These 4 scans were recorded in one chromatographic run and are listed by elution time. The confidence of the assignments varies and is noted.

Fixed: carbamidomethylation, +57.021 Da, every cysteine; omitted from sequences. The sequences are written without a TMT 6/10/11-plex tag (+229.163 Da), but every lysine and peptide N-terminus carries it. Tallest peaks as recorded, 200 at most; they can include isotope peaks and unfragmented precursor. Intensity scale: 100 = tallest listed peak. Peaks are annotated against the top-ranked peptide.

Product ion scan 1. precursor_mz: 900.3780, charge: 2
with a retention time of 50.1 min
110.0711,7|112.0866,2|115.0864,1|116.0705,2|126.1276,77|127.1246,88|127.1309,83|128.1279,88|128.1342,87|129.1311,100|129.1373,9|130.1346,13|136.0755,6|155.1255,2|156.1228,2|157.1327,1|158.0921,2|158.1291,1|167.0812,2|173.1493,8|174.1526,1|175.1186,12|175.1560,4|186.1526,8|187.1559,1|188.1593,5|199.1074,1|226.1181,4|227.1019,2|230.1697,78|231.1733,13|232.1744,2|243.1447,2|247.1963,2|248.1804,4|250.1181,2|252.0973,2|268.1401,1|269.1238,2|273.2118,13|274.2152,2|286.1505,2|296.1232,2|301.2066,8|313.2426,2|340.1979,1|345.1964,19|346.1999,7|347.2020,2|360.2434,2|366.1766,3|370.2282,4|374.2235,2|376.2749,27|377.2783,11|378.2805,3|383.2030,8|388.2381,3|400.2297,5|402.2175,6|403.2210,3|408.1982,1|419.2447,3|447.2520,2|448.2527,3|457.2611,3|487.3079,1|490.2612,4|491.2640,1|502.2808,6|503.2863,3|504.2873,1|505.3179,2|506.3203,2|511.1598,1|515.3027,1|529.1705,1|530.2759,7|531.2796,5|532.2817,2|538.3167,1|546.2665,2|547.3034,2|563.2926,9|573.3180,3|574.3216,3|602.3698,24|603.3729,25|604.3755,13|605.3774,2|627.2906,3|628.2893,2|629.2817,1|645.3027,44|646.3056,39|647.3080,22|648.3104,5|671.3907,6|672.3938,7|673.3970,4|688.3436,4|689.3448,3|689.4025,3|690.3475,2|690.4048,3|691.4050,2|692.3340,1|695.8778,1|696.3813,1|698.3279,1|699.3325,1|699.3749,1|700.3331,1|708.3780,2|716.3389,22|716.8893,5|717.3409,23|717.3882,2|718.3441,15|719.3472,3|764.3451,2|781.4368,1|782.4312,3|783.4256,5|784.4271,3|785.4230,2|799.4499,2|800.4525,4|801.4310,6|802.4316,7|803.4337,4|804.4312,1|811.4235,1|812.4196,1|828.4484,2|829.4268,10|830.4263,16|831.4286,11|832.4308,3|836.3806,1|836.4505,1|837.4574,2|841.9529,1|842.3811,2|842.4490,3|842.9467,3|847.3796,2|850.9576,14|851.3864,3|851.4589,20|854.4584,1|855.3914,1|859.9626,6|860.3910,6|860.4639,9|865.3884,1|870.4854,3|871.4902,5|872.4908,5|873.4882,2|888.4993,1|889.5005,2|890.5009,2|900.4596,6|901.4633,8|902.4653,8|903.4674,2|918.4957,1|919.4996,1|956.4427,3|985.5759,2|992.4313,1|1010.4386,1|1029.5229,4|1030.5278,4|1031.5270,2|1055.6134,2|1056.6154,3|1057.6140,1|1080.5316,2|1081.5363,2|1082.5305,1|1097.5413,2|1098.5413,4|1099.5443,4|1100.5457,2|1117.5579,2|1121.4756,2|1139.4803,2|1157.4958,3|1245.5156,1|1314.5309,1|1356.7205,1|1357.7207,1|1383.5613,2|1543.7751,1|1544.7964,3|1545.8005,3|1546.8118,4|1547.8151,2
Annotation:
mz,ion
175.1186,y1 +R
400.2297,y3 +PQ
563.2926,y4 +Y
692.3340,y5 +E
855.3914,y6 +Y
301.2066,b1 +A
388.2381,b2 +S
764.3451,b5 +SCE
158.0921,y1-NH3
286.1505,y2-NH3
383.2030,y3-NH3
546.2665,y4-NH3
1314.5309,y10-H3PO4
370.2282,b2-H2O
457.2611,b3-H2O
847.3796,b6-H3PO4
1010.4386,b7-H3PO4
1139.4803,b8-H3PO4
273.2118,a1
360.2434,a2
851.3864,prec-H3PO4 2+
112.0866,imm R-NH3
136.0755,imm Y
230.1697,cleaved tag
126.1276,reporter
127.1246,reporter
127.1309,reporter
128.1279,reporter
128.1342,reporter
129.1311,reporter
129.1373,reporter
130.1346,reporter
231.1733,cleaved tag 13C
232.1744,cleaved tag 13C2
274.2152,a1 13C
Ranked matches:
1. ASSCET[Phospho]YEYPQR: tentative
2. ASS[Phospho]CETYEYPQR: tentative
Same sequence; the site is what is uncertain.

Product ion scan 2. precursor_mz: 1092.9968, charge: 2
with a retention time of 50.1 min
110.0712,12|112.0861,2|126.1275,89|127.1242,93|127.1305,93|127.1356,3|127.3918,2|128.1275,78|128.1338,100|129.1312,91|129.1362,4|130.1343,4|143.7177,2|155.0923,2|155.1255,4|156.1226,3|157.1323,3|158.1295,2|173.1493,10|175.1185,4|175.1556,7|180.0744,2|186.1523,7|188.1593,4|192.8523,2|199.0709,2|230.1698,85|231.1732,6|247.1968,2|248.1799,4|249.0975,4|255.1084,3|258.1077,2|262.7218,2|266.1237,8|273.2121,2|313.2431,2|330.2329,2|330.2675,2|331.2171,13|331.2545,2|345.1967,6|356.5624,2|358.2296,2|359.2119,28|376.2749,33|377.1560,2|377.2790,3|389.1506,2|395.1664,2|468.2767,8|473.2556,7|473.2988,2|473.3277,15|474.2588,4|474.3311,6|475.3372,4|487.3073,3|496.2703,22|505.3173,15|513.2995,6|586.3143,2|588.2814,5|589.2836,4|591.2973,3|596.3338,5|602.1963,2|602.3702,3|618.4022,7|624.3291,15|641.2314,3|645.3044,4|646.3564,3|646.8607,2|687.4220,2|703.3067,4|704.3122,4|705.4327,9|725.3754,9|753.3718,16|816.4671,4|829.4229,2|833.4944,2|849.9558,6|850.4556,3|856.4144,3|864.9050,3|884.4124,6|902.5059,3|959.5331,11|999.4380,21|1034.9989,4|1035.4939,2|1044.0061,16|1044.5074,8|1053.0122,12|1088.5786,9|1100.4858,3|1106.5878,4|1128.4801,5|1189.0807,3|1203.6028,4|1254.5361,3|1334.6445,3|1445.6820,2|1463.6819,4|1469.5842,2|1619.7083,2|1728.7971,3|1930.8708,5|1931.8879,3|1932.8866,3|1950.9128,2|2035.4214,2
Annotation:
mz,ion
376.2749,y1 +K
505.3173,y2 +E
618.4022,y3 +L
705.4327,y4 +S
833.4944,y5 +Q
359.2119,b1 +E
496.2703,b2 +H
624.3291,b3 +Q
753.3718,b4 +E
884.4124,b5 +M
999.4380,b6 +D
1128.4801,b7 +E
487.3073,y2-H2O
687.4220,y4-H2O
816.4671,y5-NH3
902.5059,y6-H3PO4
959.5331,y7-H3PO4
1088.5786,y8-H3PO4
1203.6028,y9-H3PO4
1334.6445,y10-H3PO4
1463.6819,y11-H3PO4
1728.7971,y13-H3PO4
864.9050,y13-H3PO4 2+
331.2171,a1
468.2767,a2
596.3338,a3
725.3754,a4
856.4144,a5
1100.4858,a7
1044.0061,prec-H3PO4 2+
258.1077,internal QE
266.1237,internal HQ
377.1560,internal HQE-H2O
389.1506,internal QEM
395.1664,internal HQE
110.0712,imm H
230.1698,cleaved tag
126.1275,reporter
127.1242,reporter
127.1305,reporter
127.1356,reporter
128.1275,reporter
128.1338,reporter
129.1312,reporter
129.1362,reporter
130.1343,reporter
231.1732,cleaved tag 13C
377.2790,y1 13C
1044.5074,prec-H3PO4 2+ 13C
Ranked matches:
1. EHQEMDEGS[Phospho]QSLEK: firm
Modifications: phosphorylation on S9; Calculated mass: 2183.9812 Da; Precursor mass error: -1.0 ppm; Protein match: Protein ELYS (AHCTF1, Q8WYP5)

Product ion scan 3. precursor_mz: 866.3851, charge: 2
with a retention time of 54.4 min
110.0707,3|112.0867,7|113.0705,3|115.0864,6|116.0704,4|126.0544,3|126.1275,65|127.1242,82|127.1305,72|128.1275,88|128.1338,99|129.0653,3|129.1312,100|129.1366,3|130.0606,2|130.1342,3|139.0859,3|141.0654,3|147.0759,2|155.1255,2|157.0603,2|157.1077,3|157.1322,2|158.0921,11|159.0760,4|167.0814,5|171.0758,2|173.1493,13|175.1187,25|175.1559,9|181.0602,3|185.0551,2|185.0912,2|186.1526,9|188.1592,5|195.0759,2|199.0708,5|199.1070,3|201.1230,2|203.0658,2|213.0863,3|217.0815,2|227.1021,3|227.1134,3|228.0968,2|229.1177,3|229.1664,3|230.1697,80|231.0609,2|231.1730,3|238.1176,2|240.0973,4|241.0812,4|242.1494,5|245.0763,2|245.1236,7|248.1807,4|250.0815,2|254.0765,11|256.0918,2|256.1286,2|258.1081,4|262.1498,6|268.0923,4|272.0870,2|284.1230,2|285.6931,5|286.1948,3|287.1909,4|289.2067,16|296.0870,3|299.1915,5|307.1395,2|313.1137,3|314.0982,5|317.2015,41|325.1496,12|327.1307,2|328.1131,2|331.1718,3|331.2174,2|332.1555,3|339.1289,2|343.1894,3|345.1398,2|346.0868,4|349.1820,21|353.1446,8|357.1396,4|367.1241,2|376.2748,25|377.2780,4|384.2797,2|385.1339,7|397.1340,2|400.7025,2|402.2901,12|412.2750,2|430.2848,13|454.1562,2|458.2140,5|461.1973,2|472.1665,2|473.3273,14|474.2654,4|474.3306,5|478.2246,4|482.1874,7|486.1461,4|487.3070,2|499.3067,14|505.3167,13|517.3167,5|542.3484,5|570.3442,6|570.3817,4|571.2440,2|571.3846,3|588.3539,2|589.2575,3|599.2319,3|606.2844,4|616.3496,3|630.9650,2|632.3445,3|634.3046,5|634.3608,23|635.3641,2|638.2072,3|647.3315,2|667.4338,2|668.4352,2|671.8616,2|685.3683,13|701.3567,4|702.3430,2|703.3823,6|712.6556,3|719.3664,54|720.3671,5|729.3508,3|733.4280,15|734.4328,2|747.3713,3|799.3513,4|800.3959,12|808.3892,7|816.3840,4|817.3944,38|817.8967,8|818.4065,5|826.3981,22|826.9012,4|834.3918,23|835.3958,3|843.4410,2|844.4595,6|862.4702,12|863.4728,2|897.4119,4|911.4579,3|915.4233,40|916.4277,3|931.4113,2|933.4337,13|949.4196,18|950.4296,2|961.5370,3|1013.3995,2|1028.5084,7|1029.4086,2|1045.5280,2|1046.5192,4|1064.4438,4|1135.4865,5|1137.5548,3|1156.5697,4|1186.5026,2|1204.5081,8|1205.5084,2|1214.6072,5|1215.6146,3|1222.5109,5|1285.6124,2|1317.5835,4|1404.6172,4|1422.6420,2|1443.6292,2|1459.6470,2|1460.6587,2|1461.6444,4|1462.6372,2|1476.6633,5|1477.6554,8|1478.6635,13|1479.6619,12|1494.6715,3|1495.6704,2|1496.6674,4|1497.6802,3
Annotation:
mz,ion
175.1187,y1 +R
262.1498,y2 +S
349.1820,y3 +S
478.2246,y4 +E
606.2844,y5 +Q
719.3664,y6 +L
834.3918,y7 +D
949.4196,y8 +D
1064.4438,y9 +D
1135.4865,y10 +A
317.2015,b1 +S
430.2848,b2 +I
1013.3995,b7
157.1077,y1-H2O
158.0921,y1-NH3
245.1236,y2-NH3
331.1718,y3-H2O
332.1555,y3-NH3
461.1973,y4-NH3
589.2575,y5-NH3
701.3567,y6-H2O
702.3430,y6-NH3
816.3840,y7-H2O
931.4113,y8-H2O
1204.5081,y11-H3PO4
1317.5835,y12-H3PO4
412.2750,b2-H2O
499.3067,b3-H3PO4
570.3442,b4-H3PO4
685.3683,b5-H3PO4
800.3959,b6-H3PO4
915.4233,b7-H3PO4
1028.5084,b8-H3PO4
1156.5697,b9-H3PO4
1285.6124,b10-H3PO4
289.2067,a1
402.2901,a2
817.3944,prec-H3PO4 2+
199.0708,internal ES-H2O
201.1230,internal DL-CO
203.0658,internal DD-CO
217.0815,internal ES
229.1177,internal DL
231.0609,internal DD
240.0973,internal QE-H2O
242.1494,internal LQ
258.1081,internal QE
327.1307,internal QES-H2O
345.1398,internal QES
346.0868,internal DDD
112.0867,imm R-NH3
230.1697,cleaved tag
126.1275,reporter
127.1242,reporter
127.1305,reporter
128.1275,reporter
128.1338,reporter
129.1312,reporter
129.1366,reporter
130.1342,reporter
231.1730,cleaved tag 13C
720.3671,y6 13C
817.8967,prec-H3PO4 2+ 13C
835.3958,y7 13C
916.4277,b7-H3PO4 13C
950.4296,y8 13C
1205.5084,y11-H3PO4 13C
Ranked matches:
1. SIS[Phospho]ADDDLQESSR: firm
Modifications: phosphorylation on S3; Calculated mass: 1730.7563 Da; Precursor mass error: -0.4 ppm; Protein match: Negative elongation factor E (NELFE, P18615)

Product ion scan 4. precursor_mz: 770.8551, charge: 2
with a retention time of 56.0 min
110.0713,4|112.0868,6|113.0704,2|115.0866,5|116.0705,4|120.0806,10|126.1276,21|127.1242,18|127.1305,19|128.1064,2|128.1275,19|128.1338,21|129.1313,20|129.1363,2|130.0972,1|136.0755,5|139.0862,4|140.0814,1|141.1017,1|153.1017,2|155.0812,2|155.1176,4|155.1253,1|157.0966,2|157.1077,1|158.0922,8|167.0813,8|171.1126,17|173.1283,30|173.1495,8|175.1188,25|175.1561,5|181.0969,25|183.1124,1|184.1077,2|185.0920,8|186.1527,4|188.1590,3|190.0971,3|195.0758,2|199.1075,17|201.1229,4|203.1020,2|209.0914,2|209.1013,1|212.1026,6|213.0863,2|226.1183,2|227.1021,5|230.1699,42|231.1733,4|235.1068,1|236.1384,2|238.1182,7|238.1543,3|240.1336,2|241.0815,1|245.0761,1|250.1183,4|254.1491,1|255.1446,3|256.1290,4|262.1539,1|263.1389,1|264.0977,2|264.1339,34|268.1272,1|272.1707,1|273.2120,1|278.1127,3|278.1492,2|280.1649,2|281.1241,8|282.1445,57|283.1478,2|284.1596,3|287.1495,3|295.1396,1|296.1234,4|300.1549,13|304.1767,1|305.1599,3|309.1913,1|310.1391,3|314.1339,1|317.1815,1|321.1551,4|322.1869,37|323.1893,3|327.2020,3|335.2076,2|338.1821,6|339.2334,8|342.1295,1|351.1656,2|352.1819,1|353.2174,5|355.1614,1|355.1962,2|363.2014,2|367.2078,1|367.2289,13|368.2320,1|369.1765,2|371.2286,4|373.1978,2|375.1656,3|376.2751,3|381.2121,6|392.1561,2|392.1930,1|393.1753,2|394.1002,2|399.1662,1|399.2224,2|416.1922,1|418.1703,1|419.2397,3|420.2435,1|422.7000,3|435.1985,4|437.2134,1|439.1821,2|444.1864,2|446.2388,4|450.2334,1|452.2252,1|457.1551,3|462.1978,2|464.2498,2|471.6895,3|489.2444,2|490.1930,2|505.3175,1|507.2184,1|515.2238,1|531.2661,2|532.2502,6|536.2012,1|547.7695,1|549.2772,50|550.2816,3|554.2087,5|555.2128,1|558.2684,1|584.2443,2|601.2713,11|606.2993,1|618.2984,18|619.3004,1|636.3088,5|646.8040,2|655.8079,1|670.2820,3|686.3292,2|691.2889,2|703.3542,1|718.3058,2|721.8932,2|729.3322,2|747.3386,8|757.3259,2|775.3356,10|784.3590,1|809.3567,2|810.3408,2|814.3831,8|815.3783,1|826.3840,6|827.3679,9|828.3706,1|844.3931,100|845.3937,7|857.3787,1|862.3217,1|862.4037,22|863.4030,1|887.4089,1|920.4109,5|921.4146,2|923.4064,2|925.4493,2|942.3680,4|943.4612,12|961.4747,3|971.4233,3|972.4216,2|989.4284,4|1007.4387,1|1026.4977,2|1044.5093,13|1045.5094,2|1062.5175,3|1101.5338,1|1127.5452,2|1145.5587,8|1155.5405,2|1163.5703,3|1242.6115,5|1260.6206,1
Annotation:
mz,ion
175.1188,y1 +R
747.3386,y6
367.2289,b1 +H
923.4064,b5
157.1077,y1-H2O
158.0922,y1-NH3
339.2334,a1
110.0713,imm H
112.0868,imm R-NH3
120.0806,imm F
230.1699,cleaved tag
126.1276,reporter
127.1242,reporter
127.1305,reporter
128.1275,reporter
128.1338,reporter
129.1313,reporter
129.1363,reporter
231.1733,cleaved tag 13C
368.2320,b1 13C
Ranked matches:
1. HFIS[Phospho]EDAQER: speculative
2. S[Phospho]AQT[Phospho]FLSEIR: speculative
3. S[Phospho]AQTFLS[Phospho]EIR: speculative

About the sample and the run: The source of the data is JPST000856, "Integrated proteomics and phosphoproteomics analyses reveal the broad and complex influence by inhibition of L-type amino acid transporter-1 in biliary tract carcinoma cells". The sample is from Homo sapiens. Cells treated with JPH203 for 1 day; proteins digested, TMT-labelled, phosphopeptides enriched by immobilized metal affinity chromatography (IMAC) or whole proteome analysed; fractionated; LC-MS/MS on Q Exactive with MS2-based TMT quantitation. Sample conditions: strain: KKU-055; material: biliary tract cancer cells; extract: IMAC phosphopeptide enrichment. Digestion of the proteins employed trypsin. Recorded on Q Exactive.